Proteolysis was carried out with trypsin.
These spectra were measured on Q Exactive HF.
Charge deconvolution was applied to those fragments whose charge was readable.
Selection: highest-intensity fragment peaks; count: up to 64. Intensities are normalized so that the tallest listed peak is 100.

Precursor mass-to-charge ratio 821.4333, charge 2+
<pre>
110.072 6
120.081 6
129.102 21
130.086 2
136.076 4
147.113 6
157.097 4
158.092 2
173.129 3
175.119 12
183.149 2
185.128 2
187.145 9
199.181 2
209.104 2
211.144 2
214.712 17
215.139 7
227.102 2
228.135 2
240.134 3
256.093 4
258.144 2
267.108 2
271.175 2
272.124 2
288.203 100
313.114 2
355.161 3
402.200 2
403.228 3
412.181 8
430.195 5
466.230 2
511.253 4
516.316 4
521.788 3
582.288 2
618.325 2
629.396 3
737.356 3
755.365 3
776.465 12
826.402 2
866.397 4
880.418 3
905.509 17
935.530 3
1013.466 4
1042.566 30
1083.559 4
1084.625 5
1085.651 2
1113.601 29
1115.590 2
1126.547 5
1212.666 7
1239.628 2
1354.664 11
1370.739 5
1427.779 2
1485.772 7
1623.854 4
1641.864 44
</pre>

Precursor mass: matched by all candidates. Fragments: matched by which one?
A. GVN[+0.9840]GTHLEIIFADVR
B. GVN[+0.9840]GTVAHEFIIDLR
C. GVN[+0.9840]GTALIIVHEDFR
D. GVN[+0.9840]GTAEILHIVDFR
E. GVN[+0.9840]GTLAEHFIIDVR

B fits best. In terms of matched b and y ions, the counts are 7 for A, 22 for B, 7 for C, 7 for D and 8 for E.

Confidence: 99%
Annotation: 110.072 = imm(H); 120.081 = imm(F); 129.102 = a_2; 157.097 = b_2; 158.092 = y_1-NH3; 175.119 = y_1; 209.104 = AH internal; 240.134 = GTV-H2O internal; 258.144 = GTV internal; 267.108 = HE internal; 271.175 = y_2-NH3; 272.124 = b_3; 288.203 = y_2; 402.200 = a_5; 403.228 = y_3; 412.181 = b_5-H2O; 430.195 = b_5; 511.253 = b_6-H2O; 516.316 = y_4; 521.788 = y_8^2+; 582.288 = b_7-H2O; 629.396 = y_5; 737.356 = b_8; 776.465 = y_6; 866.397 = b_9; 905.509 = y_7; 1013.466 = b_10; 1042.566 = y_8; 1113.601 = y_9; 1126.547 = b_11; 1212.666 = y_10; 1239.628 = b_12; 1354.664 = b_13; 1370.739 = y_12; 1485.772 = y_13; 1641.864 = precursor